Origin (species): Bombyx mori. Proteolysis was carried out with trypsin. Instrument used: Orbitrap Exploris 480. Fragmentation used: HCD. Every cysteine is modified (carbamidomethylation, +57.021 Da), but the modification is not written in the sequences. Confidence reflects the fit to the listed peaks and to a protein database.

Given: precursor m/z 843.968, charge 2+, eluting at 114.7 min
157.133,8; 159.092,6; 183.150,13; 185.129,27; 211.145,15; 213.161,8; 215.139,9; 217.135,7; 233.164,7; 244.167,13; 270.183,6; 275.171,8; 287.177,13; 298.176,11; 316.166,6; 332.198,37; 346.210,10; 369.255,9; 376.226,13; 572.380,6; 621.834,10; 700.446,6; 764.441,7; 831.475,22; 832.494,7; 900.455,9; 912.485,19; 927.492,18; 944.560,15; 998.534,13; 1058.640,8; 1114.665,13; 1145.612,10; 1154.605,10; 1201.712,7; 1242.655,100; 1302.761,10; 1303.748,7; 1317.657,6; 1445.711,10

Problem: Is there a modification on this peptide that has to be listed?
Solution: None.

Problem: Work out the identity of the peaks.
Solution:
| m/z | ion |
|---|---|
| 764.441 | y6 |
| 927.492 | y7 +Y |
| 998.534 | y8 +A |
| 1145.612 | y9 +F |
| 1242.655 | y10 +P |
| 621.834 | y10(2+) |
| 185.129 | b2 +IA |
| 332.198 | b3 +F |
| 157.133 | a2 |
| 183.150 | int. LP-CO |
| 211.145 | int. LP |
| 215.139 | int. TL |
| 316.166 | int. PFA |

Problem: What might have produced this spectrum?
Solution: IAFLPFAYTLDLFR
Probability: 99%
Runners-up: nothing close

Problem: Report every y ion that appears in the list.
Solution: y6, y7, y8, y9 and y10.

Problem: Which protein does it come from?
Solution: Angiotensin-converting enzyme (BmAcer, Q9NDS8), residues 449 to 462.

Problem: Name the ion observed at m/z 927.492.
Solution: The peak at m/z 927.492 is assigned to y7, which represents the last 7 residues (YTLDLFR), charge 1+.